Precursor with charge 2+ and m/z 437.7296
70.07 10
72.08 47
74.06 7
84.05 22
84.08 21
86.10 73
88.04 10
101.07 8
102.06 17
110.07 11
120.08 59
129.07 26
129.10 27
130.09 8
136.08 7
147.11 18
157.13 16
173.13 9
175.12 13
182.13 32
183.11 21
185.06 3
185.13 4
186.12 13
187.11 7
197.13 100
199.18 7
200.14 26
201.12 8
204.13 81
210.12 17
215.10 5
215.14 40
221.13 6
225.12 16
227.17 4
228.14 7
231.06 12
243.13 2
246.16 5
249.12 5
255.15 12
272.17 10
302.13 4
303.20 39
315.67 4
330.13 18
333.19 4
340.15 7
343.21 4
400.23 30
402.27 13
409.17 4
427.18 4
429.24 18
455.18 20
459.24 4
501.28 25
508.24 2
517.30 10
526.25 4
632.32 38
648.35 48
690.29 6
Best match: EIDDVVGK (50%) / ELDDVVGK (50%)
The sequence fits with Ile and with Leu.
Measured neutral mass: 873.445 Da
Ions assigned (first sequence): y1 = 147.11; y2 = 204.13; y3 = 303.20; y4 = 402.27; y5 = 517.30; y6 = 632.32; b2 = 243.13; y1-H2O = 129.10; y1-NH3 = 130.09; y2-H2O = 186.12; y2-NH3 = 187.11; b2-H2O = 225.12; b3-H2O = 340.15; b4-H2O = 455.18; a1 = 102.06; a2 = 215.14; internal DDV = 330.13; Imm-V = 72.08; Imm-E-H2O = 84.05; Imm-K-NH3 = 84.08; Imm-L/I = 86.10; Imm-D = 88.04
Likely interfering peptide: QVFTGAPR, 2+, precursor 438.24. Ions: y1 = 175.12; b2 = 228.14; y2 = 272.17; y3 = 343.21; y4 = 400.23; y5 = 501.28; y6 = 648.35

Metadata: Origin (species): Myxococcus xanthus DK 1622. Sample conditions: strain: DK1622 derivative. The sample was digested using trypsin. Measured on Q Exactive.